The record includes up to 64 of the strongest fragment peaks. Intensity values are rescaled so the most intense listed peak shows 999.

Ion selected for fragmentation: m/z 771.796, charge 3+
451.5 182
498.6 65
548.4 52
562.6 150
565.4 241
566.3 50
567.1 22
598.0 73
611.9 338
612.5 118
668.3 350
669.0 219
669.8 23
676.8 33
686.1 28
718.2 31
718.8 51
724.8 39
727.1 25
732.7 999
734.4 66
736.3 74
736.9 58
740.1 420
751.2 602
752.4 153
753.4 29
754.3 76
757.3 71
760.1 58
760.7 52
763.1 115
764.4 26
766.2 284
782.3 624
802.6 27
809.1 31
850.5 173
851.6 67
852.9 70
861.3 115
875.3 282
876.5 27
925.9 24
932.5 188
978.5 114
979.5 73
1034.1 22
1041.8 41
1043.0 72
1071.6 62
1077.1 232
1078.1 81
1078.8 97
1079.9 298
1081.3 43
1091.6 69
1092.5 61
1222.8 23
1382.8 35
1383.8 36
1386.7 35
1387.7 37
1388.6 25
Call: (+304.21)-K(+304.21)EEQVIQVWNK(+304.21)
Conf.: 99%
Other candidates: nothing close
Modified residues: a TMTpro tag on the N-terminus, a TMTpro tag on K1 and a TMTpro tag on K11; Elemental formula: C87[13C]21H176N20[15N]6O28; Theoretical neutral mass: 2312.3674 Da; Intensity explained: 61%; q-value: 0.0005; Source protein: Protein PRRC2C (PRRC2C, Q9Y520); Taxon: Homo sapiens; Order taken from the database: K1-Q4
Explained peaks:
y1	451.5
b4^2	562.6
y2	565.4
y2 13C	566.3
b5^2	611.9
b6^2	668.3
b7^2	732.7
y3-NH3	734.4
y3	751.2
y3 13C	752.4
precursor-H2O^3	766.2
b8^2	782.3
y4	850.5
y4 13C	851.6
b9^2	875.3
b10^2	932.5
y5	978.5
y5 13C	979.5
y6	1091.6
b5	1222.8

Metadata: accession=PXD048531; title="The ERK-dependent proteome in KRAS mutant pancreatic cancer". Sampled organism(s): Homo sapiens. Experimental condition: material: cultured cells; health: pancreatic ductal adenocarcinoma (KRAS mutant); extract: total peptides (global proteome); multiplexed conditions: SCH772984 1 uM vs vehicle (DMSO), 1 h and 24 h; fraction: 15. Digestion protease: trypsin. Fragment spectra were generated by CID and measured on Orbitrap Fusion Lumos. Fragment m/z values are accurate only to about 0.5.